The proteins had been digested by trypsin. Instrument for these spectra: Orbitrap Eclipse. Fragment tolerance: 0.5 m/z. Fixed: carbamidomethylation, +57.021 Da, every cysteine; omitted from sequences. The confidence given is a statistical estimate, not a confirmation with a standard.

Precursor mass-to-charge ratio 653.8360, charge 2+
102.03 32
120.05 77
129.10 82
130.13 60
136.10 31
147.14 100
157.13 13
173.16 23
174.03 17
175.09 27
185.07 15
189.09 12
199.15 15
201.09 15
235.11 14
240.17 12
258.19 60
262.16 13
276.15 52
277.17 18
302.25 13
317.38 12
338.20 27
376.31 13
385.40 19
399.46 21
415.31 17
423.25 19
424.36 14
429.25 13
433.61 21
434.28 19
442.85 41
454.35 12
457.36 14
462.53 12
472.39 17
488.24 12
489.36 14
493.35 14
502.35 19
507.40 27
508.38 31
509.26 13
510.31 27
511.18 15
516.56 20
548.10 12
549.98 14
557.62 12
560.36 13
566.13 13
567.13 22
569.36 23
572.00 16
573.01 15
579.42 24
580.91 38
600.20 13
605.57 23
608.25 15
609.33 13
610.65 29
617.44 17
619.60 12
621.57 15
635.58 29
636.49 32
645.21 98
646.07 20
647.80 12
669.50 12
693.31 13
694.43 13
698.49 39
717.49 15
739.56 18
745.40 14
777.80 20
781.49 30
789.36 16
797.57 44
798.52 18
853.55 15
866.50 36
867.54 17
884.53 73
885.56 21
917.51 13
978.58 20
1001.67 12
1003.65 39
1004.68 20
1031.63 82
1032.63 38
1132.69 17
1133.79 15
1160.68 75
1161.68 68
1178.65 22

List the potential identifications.
- PSIRDEVSFEK (prob. 0.99)

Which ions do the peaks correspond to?
147.14  y1
276.15  y2
423.25  y3
510.31  y4
853.55  y7
605.57  y10++
185.07  b2
454.35  b4
569.36  b5
698.49  b6
797.57  b7
884.53  b8
442.85  b8++
1031.63  b9
1160.68  b10
580.91  b10++
129.10  y1-H2O
493.35  y4-NH3
866.50  b8-H2O
157.13  a2
645.21  parent-H2O++
120.05  Imm-F
798.52  b7 13C
885.56  b8 13C
1032.63  b9 13C
1161.68  b10 13C